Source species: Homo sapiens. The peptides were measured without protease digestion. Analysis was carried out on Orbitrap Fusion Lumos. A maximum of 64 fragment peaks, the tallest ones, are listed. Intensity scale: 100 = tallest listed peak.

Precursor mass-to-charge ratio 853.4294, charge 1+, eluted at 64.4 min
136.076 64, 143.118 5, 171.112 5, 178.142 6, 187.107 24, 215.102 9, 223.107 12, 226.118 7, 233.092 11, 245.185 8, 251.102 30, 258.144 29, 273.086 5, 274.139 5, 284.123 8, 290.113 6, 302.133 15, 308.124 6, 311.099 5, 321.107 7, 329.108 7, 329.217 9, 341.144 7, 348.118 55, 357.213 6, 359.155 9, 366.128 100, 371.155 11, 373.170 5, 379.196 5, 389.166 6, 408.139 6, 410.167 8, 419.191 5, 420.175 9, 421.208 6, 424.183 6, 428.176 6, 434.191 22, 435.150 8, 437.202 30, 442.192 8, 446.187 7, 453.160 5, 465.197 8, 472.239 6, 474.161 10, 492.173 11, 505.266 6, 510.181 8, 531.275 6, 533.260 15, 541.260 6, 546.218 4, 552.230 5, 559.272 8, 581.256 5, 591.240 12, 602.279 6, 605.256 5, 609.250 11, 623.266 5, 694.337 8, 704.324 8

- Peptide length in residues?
  Length: 8 residues.

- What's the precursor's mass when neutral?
  Applying (m/z − 1.00728) × 1 yields 852.422 Da.

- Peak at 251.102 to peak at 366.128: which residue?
  The step is 115.026; aspartate (D) has residue mass 115.027 and matches it.

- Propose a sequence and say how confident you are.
    YSDVSGLL [very high, 98%]

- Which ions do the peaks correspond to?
  245.185 (y2 +LL); 251.102 (b2 +YS); 366.128 (b3 +D); 465.197 (b4 +V); 552.230 (b5 +S); 609.250 (b6 +G); 591.240 (b6-H2O); 704.324 (b7-H2O); 223.107 (a2); 437.202 (a4); 581.256 (a6); 258.144 (SGL internal); 284.123 (SDV-H2O internal); 302.133 (SDV internal); 357.213 (VSGL internal); 359.155 (DVSG internal); 389.166 (SDVS internal); 136.076 (imm. Y)